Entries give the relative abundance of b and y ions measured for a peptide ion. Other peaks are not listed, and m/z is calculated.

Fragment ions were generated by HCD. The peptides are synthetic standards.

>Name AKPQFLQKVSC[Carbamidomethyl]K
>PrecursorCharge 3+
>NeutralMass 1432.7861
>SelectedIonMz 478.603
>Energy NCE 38
ProductMz	norm. int.	Annotation
147.11	0.291	y1
200.14	0.312	b2
307.14	0.529	y2
311.17	0.032	y5(2+)
375.20	0.028	y6(2+)
394.18	1.000	y3
407.23	0.019	b7(2+)
425.25	0.045	b4
431.74	0.043	y7(2+)
493.24	0.762	y4
505.28	0.091	y8(2+)
569.31	0.139	y9(2+)
572.32	0.056	b5
617.83	0.460	y10(2+)
621.34	0.619	y5
685.40	0.033	b6
749.40	0.304	y6
813.46	0.024	b7
862.48	0.462	y7
1009.55	0.810	y8
1137.61	0.127	y9
$$$$

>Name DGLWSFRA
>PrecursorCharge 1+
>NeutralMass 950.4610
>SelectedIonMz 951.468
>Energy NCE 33
ProductMz	norm. int.	Annotation
173.06	0.006	b2
246.16	0.031	y2
286.14	0.121	b3
393.22	0.034	y3
472.22	0.076	b4
480.26	0.032	y4
559.25	0.056	b5
666.34	0.026	y5
706.32	0.010	b6
779.42	0.009	y6
836.44	1.000	y7
862.42	0.087	b7
$$$$

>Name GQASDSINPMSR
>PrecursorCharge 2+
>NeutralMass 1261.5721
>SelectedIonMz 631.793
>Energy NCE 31
ProductMz	norm. int.	Annotation
175.12	0.083	y1
186.09	0.875	b2
257.12	0.248	b3
262.15	0.085	y2
344.16	0.054	b4
393.19	0.027	y3
459.18	0.013	b5
490.24	0.707	y4
539.25	0.013	y10(2+)
546.22	0.013	b6
604.29	0.580	y5
659.30	0.009	b7
717.37	0.243	y6
804.40	0.577	y7
919.43	0.479	y8
1006.46	0.860	y9
1077.50	1.000	y10
$$$$

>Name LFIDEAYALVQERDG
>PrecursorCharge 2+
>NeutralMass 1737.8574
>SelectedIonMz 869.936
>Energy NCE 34
ProductMz	norm. int.	Annotation
191.07	0.010	y2
261.16	1.000	b2
347.17	0.252	y3
374.24	0.044	b3
476.21	0.191	y4
489.27	0.076	b4
604.27	0.474	y5
618.31	0.036	b5
689.35	0.046	b6
703.34	0.524	y6
816.42	0.517	y7
852.41	0.024	b7
887.46	0.749	y8
923.45	0.034	b8
1050.52	0.808	y9
1121.56	0.519	y10
1250.60	0.284	y11
1365.63	0.517	y12
1478.71	0.285	y13
1625.78	0.025	y14
$$$$

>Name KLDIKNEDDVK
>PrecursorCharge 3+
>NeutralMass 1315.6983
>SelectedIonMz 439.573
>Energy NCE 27
ProductMz	norm. int.	Annotation
147.11	0.295	y1
242.19	0.072	b2
246.18	1.000	y2
299.70	0.008	b5(2+)
356.72	0.014	b6(2+)
357.21	0.241	b3
360.16	0.019	y6(2+)
361.21	0.059	y3
421.24	0.034	b7(2+)
424.21	0.107	y7(2+)
470.30	0.097	b4
476.24	0.088	y4
478.76	0.055	b8(2+)
480.75	0.351	y8(2+)
536.27	0.590	b9(2+)
538.27	0.221	y9(2+)
585.80	0.036	b10(2+)
594.81	0.379	y10(2+)
598.39	0.063	b5
605.28	0.116	y5
712.44	0.007	b6
719.32	0.310	y6
841.48	0.014	b7
847.42	0.063	y7
956.50	0.007	b8
960.50	0.014	y8
1071.53	0.012	b9
1075.53	0.006	y9
$$$$

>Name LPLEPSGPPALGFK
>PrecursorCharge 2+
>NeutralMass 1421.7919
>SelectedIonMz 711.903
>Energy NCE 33
ProductMz	norm. int.	Annotation
147.11	0.145	y1
211.14	0.581	b2
294.18	0.070	y2
324.23	0.178	b3
351.20	0.096	y3
365.22	0.027	y7(2+)
453.27	0.406	b4
464.29	0.038	y4
485.77	0.156	y10(2+)
632.38	0.048	y6
655.36	0.145	y13(2+)
694.38	0.030	b7
729.43	0.147	y7
786.45	0.131	y8
873.48	0.080	y9
959.52	0.032	b10
970.54	1.000	y10
1099.58	0.142	y11
1212.66	0.116	y12
$$$$

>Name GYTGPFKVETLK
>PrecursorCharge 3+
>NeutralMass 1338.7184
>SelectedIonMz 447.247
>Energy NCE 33
ProductMz	norm. int.	Annotation
147.11	0.624	y1
221.09	0.347	b2
260.20	0.193	y2
295.18	0.016	y5(2+)
322.14	0.062	b3
359.23	0.036	y6(2+)
361.24	0.253	y3
432.76	0.085	y7(2+)
481.29	0.913	y8(2+)
490.29	0.280	y4
509.80	0.933	y9(2+)
560.32	1.000	y10(2+)
589.36	0.559	y5
641.86	0.014	y11(2+)
717.45	0.473	y6
864.52	0.363	y7
961.57	0.101	y8
1018.59	0.035	y9
$$$$

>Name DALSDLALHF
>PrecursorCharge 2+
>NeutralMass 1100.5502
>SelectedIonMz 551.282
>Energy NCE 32
ProductMz	norm. int.	Annotation
187.07	0.751	b2
300.16	0.302	b3
303.15	0.966	y2
387.19	0.341	b4
416.23	0.245	y3
487.27	0.254	y4
600.35	0.218	y5
715.38	0.259	y6
802.41	1.000	y7
$$$$

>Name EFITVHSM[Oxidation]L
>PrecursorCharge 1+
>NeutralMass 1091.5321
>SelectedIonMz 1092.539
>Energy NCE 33
ProductMz	norm. int.	Annotation
277.12	0.196	b2
366.17	0.070	y3
390.20	0.103	b3
491.25	0.259	b4
503.23	1.000	y4
602.30	0.177	y5
703.34	0.146	y6
727.38	0.363	b6
814.41	0.270	b7
$$$$

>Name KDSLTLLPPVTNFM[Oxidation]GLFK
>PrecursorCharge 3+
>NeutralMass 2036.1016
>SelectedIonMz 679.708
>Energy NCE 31
ProductMz	norm. int.	Annotation
147.11	0.070	y1
244.13	0.028	b2
294.18	0.122	y2
386.23	0.056	b7(2+)
407.27	0.013	y3
434.76	0.121	b8(2+)
444.25	0.023	b4
464.29	0.032	y4
483.29	0.040	b9(2+)
487.24	0.019	y8(2+)
545.29	0.056	b5
585.30	0.086	y10(2+)
611.32	0.040	y5
633.83	1.000	y11(2+)
640.37	0.071	b12(2+)
658.38	0.324	b6
758.39	0.062	y6
771.46	0.688	b7
868.51	0.027	b8
872.43	0.071	y7
973.48	0.216	y8
1064.64	0.042	b10
1072.55	0.052	y9
1169.60	0.169	y10
1266.66	0.079	y11
$$$$